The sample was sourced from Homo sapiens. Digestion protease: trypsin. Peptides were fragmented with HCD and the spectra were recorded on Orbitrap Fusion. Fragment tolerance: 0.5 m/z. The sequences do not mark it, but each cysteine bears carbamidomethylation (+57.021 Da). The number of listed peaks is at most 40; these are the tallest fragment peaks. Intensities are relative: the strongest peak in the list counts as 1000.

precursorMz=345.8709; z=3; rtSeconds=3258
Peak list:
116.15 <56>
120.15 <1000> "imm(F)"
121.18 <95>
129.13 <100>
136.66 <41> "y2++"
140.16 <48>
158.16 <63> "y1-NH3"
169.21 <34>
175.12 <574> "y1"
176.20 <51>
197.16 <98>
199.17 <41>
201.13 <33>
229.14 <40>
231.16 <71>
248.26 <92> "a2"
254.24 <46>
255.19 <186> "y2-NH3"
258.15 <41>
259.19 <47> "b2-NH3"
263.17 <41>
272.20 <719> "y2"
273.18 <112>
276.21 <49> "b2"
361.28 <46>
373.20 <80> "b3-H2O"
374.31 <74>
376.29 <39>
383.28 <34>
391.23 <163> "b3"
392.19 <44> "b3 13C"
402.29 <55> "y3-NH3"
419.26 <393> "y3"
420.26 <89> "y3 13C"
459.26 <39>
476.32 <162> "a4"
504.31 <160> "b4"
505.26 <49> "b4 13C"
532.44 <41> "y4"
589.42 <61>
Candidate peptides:
- KFDLLFPR (confidence 99%)
Calculated monoisotopic mass: 1034.5913 Da | Mass error: -0.4 ppm | Matched intensity: 77% | Precursor neutral mass: 1034.591 Da